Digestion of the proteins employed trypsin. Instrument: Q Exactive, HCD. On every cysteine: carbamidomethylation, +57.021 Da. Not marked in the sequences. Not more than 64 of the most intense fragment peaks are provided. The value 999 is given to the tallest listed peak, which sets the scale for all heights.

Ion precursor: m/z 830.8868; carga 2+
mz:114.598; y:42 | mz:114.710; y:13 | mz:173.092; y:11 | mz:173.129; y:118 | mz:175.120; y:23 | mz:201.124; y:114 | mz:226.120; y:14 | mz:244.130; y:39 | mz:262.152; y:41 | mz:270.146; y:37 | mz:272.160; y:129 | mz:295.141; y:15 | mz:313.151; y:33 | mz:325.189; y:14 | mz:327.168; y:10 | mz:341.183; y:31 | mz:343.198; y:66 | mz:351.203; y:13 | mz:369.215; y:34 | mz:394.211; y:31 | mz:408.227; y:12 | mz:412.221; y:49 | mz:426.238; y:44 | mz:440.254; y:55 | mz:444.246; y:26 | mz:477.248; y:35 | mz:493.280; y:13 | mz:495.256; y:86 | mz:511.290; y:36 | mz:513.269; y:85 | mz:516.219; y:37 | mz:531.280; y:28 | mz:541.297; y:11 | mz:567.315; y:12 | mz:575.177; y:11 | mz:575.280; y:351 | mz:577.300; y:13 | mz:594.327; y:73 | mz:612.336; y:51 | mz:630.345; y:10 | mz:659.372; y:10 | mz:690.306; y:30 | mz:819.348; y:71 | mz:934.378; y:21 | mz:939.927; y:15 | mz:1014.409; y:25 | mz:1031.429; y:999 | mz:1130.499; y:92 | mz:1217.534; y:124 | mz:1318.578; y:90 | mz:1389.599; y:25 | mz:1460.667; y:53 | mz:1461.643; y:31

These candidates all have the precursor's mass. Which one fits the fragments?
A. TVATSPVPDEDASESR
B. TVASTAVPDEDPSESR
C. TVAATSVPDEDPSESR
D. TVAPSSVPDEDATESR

The answer is C. For the b and y ions, the match counts are 6 for A, 15 for B, 18 for C and 7 for D.

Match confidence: secure, 99%
Identified fragments: AT internal 173.092 | a2 173.129 | y1 175.120 | b2 201.124 | AAT-H2O internal 226.120 | AAT internal 244.130 | y2 262.152 | b3 272.160 | b4-H2O 325.189 | b4 343.198 | b5-H2O 426.238 | b5 444.246 | b6-H2O 513.269 | y9 2+ 516.219 | b6 531.280 | y5 575.280 | b7-H2O 612.336 | b7 630.345 | y6 690.306 | y7 819.348 | y8 934.378 | y9-NH3 1014.409 | y9 1031.429 | y10 1130.499 | y11 1217.534 | y12 1318.578 | y14 1460.667